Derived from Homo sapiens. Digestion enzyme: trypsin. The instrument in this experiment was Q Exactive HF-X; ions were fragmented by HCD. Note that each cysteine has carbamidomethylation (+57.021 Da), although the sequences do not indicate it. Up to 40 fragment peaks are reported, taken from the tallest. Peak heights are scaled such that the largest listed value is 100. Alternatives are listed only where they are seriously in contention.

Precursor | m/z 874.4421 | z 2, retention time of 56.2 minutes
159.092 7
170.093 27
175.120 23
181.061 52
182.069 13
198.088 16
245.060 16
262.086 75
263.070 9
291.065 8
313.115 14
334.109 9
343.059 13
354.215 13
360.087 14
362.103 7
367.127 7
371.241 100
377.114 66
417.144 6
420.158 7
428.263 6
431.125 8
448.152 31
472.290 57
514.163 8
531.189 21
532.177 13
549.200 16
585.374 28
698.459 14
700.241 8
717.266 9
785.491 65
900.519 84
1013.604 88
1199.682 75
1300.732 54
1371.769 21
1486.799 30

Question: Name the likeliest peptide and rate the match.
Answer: NM(ox)DATWLDSLLTPVR (prob. 99%)

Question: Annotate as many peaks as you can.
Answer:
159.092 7 Imm-W
170.093 27 ?
175.120 23 y1
181.061 52 ?
182.069 13 ?
198.088 16 b2-CH4SO
245.060 16 b2-NH3
262.086 75 b2
263.070 9 internal M(ox)D
291.065 8 ?
313.115 14 b3-CH4SO
334.109 9 internal M(ox)DA
343.059 13 ?
354.215 13 y3-NH3
360.087 14 b3-NH3
362.103 7 ?
367.127 7 ?
371.241 100 y3
377.114 66 b3
417.144 6 ?
420.158 7 a4
428.263 6 ?
431.125 8 b4-NH3
448.152 31 b4
472.290 57 y4
514.163 8 ?
531.189 21 b5-H2O
532.177 13 b5-NH3
549.200 16 b5
585.374 28 y5
698.459 14 y6
700.241 8 ?
717.266 9 b6-H2O
785.491 65 y7
900.519 84 y8
1013.604 88 y9
1199.682 75 y10
1300.732 54 y11
1371.769 21 y12
1486.799 30 y13